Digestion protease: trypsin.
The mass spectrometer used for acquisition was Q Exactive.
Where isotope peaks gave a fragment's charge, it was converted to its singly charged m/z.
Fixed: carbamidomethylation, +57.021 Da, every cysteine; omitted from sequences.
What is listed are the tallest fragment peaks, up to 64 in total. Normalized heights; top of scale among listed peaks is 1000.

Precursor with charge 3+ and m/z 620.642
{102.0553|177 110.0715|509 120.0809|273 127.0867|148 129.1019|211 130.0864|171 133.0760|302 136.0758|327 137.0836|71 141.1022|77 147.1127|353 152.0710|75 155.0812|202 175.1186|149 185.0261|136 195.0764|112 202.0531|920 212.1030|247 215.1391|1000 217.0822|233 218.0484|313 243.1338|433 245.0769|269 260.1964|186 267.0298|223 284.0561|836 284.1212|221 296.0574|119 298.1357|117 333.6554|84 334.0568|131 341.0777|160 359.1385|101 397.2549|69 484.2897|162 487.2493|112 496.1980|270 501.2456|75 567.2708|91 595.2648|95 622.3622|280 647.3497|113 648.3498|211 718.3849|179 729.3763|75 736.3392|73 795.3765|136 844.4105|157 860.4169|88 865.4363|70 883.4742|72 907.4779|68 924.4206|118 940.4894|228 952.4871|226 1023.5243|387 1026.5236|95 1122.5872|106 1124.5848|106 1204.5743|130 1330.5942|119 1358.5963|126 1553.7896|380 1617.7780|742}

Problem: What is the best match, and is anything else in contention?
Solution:
1. IEPNM[Oxidation]HVASFAYSHIK | near certain

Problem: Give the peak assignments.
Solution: {"147.1127": "y1", "260.1964": "y2", "397.2549": "y3", "484.2897": "y4", "647.3497": "y5", "718.3849": "y6", "952.4871": "y8", "1023.5243": "y9", "1122.5872": "y10", "1617.7780": "y14", "243.1338": "b2", "129.1019": "y1-H2O", "130.0864": "y1-NH3", "1553.7896": "y14-CH4SO", "215.1391": "a2", "359.1385": "int(PNM[Oxidation])", "496.1980": "int(PNM[Oxidation]H)", "501.2456": "int(YSHI)", "595.2648": "int(PNM[Oxidation]HV)", "102.0553": "E immonium", "110.0715": "H immonium", "120.0809": "F immonium", "136.0758": "Y immonium"}